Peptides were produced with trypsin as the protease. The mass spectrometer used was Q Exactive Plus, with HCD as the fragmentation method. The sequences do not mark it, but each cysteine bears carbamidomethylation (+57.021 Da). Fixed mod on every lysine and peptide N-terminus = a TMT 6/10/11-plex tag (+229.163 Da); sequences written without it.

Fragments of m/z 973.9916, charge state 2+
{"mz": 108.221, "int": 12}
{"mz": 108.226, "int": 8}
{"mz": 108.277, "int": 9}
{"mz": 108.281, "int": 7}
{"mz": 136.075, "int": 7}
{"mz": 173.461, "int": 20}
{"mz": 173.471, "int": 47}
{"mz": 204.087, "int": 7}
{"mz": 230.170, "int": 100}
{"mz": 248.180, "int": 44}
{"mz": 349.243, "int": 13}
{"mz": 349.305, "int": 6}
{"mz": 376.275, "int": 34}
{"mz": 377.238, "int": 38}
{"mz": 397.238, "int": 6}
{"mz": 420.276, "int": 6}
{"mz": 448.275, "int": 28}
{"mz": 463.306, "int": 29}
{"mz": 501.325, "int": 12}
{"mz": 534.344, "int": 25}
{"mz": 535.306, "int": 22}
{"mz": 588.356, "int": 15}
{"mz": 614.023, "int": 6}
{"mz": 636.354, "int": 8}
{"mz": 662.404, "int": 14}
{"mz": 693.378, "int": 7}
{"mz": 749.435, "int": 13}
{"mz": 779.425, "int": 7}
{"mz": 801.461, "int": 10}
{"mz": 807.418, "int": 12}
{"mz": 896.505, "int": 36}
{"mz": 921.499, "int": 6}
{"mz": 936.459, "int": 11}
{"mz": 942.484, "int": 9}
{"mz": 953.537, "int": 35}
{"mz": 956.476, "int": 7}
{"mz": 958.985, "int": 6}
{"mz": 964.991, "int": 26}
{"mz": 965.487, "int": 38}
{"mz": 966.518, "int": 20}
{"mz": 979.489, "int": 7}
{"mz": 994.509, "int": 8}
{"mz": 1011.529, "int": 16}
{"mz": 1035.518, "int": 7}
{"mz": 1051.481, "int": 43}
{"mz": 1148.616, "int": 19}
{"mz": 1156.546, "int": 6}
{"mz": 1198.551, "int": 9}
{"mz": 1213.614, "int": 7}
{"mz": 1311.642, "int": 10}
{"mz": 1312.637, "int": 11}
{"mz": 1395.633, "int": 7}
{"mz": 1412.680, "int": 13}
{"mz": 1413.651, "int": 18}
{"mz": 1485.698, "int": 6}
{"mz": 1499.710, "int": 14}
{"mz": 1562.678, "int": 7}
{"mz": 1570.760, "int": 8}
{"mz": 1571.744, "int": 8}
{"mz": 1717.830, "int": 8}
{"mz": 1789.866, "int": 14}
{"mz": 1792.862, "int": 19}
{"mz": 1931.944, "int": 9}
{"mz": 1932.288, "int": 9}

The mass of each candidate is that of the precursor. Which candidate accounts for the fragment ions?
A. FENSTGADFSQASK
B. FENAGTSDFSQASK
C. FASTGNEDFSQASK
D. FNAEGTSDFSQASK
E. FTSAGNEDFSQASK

Choice C, FASTGNEDFSQASK. Series b and y, matched ions: 14 for A, 14 for B, 21 for C, 14 for D and 18 for E.

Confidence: confident
Peak annotations:
ion	m/z
whole tag	230.170
a1	349.243
y1	376.275
b1	377.238
a2	420.276
b2	448.275
y2	463.306
y3	534.344
b3	535.306
b4	636.354
y4	662.404
b5	693.378
y5	749.435
a6	779.425
b6	807.418
y6	896.505
b7	936.459
prec-H2O²⁺	964.991
prec-NH3²⁺	965.487
y7-NH3	994.509
y7	1011.529
b8	1051.481
b9	1198.551
y10	1311.642
y10+i	1312.637
b11-H2O	1395.633
y11	1412.680
b11	1413.651
y12	1499.710
y13	1570.760